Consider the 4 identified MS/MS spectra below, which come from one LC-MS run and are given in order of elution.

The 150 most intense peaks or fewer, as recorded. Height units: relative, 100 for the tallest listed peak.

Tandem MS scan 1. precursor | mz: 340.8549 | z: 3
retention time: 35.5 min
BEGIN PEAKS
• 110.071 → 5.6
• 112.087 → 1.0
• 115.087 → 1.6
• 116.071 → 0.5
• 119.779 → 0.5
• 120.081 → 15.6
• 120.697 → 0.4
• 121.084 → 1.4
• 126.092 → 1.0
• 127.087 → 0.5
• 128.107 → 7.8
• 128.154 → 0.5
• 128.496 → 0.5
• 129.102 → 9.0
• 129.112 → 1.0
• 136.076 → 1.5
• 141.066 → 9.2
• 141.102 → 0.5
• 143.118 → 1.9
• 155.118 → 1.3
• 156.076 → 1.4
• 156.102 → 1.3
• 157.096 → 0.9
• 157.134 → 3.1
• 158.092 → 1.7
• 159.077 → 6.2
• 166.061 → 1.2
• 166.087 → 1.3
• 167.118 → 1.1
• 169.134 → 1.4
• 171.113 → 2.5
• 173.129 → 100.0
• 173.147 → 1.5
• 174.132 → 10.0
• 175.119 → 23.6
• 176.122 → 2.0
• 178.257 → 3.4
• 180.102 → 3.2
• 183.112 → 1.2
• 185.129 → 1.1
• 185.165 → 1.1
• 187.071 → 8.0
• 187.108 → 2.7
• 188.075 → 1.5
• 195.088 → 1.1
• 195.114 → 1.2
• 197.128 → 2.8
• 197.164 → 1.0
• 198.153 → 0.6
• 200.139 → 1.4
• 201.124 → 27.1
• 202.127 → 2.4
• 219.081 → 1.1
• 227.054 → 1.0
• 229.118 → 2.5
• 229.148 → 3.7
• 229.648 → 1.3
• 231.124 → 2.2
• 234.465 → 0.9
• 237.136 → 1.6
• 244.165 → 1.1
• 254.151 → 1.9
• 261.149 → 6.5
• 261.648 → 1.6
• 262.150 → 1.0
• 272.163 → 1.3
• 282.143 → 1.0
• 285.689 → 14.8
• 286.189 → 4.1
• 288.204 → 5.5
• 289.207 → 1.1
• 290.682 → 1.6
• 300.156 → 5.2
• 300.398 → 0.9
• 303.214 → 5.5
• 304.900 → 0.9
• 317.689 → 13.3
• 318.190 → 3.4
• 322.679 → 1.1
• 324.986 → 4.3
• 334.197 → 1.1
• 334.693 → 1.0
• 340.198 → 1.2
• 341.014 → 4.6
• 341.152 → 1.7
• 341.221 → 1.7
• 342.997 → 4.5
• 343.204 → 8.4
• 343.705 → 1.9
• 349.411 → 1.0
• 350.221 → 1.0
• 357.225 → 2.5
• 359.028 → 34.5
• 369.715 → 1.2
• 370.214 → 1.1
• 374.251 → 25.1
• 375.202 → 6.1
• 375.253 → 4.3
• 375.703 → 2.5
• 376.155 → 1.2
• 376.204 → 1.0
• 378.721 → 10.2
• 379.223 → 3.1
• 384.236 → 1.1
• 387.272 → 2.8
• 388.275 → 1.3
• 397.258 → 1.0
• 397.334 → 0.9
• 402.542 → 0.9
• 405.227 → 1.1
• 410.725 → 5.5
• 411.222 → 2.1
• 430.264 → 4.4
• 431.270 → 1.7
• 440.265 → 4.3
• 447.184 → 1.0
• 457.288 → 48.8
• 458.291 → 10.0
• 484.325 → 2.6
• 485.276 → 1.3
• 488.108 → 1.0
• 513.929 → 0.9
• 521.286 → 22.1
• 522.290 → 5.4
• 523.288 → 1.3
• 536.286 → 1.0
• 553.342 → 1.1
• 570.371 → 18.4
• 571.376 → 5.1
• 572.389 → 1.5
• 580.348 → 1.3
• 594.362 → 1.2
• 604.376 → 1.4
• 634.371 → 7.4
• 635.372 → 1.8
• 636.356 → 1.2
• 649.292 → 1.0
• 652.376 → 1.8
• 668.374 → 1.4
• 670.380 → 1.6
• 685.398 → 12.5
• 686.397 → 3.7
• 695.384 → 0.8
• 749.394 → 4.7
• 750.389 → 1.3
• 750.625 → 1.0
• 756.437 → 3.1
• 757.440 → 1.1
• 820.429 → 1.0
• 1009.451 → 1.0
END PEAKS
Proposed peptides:
1) SLADIM(ox)AKR (almost certain, 99%)
Matched intensity: 69%
From protein: Large ribosomal subunit protein eL24 (RPL24, P83731)
Labelled peaks: immonium R-NH3 = 112.09 | immonium R = 129.11 | internal LA-CO = 157.13 | y1-NH3+ = 158.09 | internal AD-CO = 159.08 | a2+ = 173.13 | a2+ isotope = 174.13 | y1+ = 175.12 | y1+ isotope = 176.12 | b2-H2O+ = 183.11 | internal LA = 185.13 | internal AD = 187.07 | internal AD isotope = 188.08 | internal AK = 200.14 | b2+ = 201.12 | b2+ isotope = 202.13 | internal M(ox)A = 219.08 | internal DI = 229.12 | y4-CH4SO++ = 229.15 | y4-CH4SO++ isotope = 229.65 | a3+ = 244.17 | b3-H2O+ = 254.15 | y4++ = 261.15 | y4++ isotope = 261.65 | y4++ 2nd isotope = 262.15 | b3+ = 272.16 | y5-CH4SO++ = 285.69 | y5-CH4SO++ isotope = 286.19 | internal LAD = 300.16 | y2+ = 303.21 | y5++ = 317.69 | y5++ isotope = 318.19 | y6-CH4SO++ = 343.20 | y6-CH4SO++ isotope = 343.71 | y3-NH3+ = 357.23 | y3+ = 374.25 | y6++ = 375.20 | y3+ isotope = 375.25 | y6++ isotope = 375.70 | internal DIM(ox) = 376.16 | y6++ 2nd isotope = 376.20 | y7-CH4SO++ = 378.72 | y7-CH4SO++ isotope = 379.22 | y7++ = 410.73 | y4-CH4SO+ = 457.29 | y4-CH4SO+ isotope = 458.29 | y4+ = 521.29 | y4+ isotope = 522.29 | y4+ 2nd isotope = 523.29 | y5-CH4SO+ = 570.37 | y5-CH4SO+ isotope = 571.38 | y5+ = 634.37 | y5+ isotope = 635.37 | y6-CH4SO+ = 685.40 | y6-CH4SO+ isotope = 686.40 | y6+ = 749.39 | y7-CH4SO+ = 756.44 | y7-CH4SO+ isotope = 757.44 | y7+ = 820.43

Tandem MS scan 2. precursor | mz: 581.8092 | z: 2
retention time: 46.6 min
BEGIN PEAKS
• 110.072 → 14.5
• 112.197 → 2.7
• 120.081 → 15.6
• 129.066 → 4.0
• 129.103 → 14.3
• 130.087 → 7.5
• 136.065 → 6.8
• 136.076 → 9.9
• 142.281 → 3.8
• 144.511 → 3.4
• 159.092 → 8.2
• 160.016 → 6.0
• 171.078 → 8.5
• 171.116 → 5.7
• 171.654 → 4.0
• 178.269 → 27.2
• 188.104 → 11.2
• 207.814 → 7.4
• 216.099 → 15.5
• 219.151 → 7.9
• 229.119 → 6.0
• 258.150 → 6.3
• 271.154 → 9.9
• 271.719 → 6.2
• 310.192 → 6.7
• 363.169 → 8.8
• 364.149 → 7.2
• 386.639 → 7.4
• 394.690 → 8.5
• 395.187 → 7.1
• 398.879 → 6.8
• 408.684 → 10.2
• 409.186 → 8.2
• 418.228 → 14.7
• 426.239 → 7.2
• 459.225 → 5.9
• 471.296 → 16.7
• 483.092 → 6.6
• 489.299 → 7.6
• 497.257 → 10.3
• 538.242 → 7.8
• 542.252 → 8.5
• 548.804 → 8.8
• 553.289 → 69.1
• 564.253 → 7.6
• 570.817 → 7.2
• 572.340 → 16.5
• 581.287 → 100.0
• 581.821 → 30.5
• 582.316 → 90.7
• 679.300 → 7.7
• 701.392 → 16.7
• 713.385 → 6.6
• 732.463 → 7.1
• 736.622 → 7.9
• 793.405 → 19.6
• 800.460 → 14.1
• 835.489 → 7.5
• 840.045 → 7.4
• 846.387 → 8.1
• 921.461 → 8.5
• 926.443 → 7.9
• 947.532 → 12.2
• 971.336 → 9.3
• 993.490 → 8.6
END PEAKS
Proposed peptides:
1) NTFVETPVQK (almost certain, 99%)
Matched intensity: 19%
From protein: Proliferation marker protein Ki-67 (MKI67, P46013)
Labelled peaks: immonium F = 120.08 | y1-H2O+ = 129.10 | y1-NH3+ = 130.09 | a2+ = 188.10 | b2+ = 216.10 | y2-NH3+ = 258.15 | b3+ = 363.17 | internal TPVQ = 426.24 | y4+ = 471.30 | y5+ = 572.34 | y6+ = 701.39 | y7+ = 800.46 | y8+ = 947.53

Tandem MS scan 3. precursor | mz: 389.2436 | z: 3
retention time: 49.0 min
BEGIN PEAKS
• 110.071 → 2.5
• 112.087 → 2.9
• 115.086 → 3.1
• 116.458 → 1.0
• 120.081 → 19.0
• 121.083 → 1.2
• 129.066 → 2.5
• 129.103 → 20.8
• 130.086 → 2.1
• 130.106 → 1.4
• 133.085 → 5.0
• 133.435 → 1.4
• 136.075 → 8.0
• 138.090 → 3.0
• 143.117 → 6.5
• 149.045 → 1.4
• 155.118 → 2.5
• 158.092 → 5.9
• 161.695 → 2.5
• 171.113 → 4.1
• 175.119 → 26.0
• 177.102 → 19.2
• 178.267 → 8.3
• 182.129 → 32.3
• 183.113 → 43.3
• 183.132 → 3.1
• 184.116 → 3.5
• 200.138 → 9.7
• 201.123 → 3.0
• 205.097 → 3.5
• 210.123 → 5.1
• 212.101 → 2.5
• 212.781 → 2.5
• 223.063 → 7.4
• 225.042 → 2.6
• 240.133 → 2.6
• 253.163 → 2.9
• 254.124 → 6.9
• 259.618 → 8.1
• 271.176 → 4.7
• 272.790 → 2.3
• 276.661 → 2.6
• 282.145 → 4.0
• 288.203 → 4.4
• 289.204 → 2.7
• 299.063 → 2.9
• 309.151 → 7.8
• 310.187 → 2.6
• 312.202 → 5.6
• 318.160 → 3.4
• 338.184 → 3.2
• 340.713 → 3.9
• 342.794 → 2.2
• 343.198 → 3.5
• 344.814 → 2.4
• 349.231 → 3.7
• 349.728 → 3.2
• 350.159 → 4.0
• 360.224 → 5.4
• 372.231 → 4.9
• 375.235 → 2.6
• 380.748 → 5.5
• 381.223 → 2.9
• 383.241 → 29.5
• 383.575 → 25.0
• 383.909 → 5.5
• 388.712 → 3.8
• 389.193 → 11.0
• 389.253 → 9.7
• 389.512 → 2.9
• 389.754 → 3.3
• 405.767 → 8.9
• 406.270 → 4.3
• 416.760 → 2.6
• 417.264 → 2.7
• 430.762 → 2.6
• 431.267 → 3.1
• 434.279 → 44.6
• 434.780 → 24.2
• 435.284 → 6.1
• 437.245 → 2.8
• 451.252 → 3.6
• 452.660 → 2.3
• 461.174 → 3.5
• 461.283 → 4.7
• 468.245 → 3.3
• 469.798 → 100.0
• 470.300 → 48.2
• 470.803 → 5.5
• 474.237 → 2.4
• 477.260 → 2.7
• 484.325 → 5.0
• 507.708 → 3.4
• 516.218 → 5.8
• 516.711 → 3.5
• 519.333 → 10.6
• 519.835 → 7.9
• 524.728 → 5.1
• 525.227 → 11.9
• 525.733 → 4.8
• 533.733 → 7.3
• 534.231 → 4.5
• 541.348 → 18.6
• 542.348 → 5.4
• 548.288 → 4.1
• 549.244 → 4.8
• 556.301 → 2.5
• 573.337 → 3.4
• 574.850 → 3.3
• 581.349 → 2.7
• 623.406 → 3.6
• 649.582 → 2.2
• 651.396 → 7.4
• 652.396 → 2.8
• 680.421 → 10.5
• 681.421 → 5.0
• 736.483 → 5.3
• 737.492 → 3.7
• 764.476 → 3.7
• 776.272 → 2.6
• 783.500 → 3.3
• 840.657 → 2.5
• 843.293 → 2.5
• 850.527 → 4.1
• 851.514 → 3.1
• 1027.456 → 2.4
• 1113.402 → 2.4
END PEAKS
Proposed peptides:
1) QVAGLRGPVLR (almost certain, 99%)
Matched intensity: 50%
From protein: Aldehyde dehydrogenase family 16 member A1 (ALDH16A1, Q8IZ83)
Labelled peaks: immonium R-NH3 = 112.09 | internal AG = 129.07 | internal VA-CO = 143.12 | y1-NH3+ = 158.09 | internal VA = 171.11 | y1+ = 175.12 | a2+ = 200.14 | b2-H2O+ = 210.12 | y5++ = 271.18 | b3-NH3+ = 282.15 | y2+ = 288.20 | b4-H2O+ = 338.18 | y6-NH3++ = 340.71 | y6++ = 349.23 | b8-H2O++ = 381.22 | p-H2O+++ = 383.24 | p-H2O+++ isotope = 383.58 | p-H2O+++ 2nd isotope = 383.91 | y7++ = 405.77 | y7++ isotope = 406.27 | b9-H2O++ = 430.76 | y8++ = 434.28 | y8++ isotope = 434.78 | y8++ 2nd isotope = 435.28 | y9-NH3++ = 461.28 | y9++ = 469.80 | y9++ isotope = 470.30 | y9++ 2nd isotope = 470.80 | y4+ = 484.33 | y10++ = 519.33 | y10++ isotope = 519.84 | y5+ = 541.35 | y5+ isotope = 542.35 | y6-NH3+ = 680.42 | y6-NH3+ isotope = 681.42 | y8-NH3+ = 850.53

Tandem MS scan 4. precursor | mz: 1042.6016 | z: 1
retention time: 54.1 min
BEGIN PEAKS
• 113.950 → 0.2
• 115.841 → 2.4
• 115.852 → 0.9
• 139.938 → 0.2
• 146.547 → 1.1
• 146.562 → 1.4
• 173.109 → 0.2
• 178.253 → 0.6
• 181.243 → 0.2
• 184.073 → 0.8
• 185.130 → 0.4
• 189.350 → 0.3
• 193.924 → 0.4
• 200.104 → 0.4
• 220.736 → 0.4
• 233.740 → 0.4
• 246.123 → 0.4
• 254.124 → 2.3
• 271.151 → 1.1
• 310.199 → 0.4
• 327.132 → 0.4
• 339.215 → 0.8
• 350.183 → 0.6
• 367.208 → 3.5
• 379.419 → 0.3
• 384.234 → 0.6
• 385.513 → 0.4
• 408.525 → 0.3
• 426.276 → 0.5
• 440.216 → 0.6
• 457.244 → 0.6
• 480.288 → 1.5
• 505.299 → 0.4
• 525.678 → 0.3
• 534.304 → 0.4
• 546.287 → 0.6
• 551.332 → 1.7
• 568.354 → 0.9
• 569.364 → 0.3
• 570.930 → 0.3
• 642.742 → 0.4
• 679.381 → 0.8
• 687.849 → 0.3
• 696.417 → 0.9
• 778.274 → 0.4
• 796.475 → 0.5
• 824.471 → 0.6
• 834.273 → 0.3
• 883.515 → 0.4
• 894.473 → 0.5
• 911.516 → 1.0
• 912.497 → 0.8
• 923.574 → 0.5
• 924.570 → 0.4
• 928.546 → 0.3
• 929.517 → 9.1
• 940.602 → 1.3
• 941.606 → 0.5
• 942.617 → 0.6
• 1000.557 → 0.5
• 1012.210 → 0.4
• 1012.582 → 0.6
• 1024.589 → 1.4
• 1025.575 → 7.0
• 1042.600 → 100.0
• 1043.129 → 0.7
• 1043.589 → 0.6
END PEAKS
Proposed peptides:
1) NRLLAQQSL (almost certain, 99%)
Matched intensity: 74%
From protein: DNA-binding protein SATB1 (SATB1, Q01826)
Labelled peaks: b2+ = 271.15 | b3+ = 384.23 | y4-H2O+ = 457.24 | b4-NH3+ = 480.29 | y5+ = 546.29 | b5-NH3+ = 551.33 | b5+ = 568.35 | b6-NH3+ = 679.38 | b6+ = 696.42 | a7+ = 796.48 | b7+ = 824.47 | b8-NH3+ = 894.47 | y8+ = 928.55 | p-H2O+ = 1024.59 | p-NH3+ = 1025.58 | p+ = 1042.60

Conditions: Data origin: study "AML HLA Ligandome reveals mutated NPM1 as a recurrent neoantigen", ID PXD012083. The sample under study is from Homo sapiens. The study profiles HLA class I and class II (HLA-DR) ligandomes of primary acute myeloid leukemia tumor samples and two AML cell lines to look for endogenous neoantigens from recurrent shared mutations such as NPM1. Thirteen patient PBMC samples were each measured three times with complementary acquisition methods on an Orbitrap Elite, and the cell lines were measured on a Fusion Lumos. Recorded for this sample: clinical group: acute myeloid leukemia; extract: HLA-bound peptides (immunoprecipitation). There was no protease digestion in this experiment. The technique used to fragment the peptides was HCD.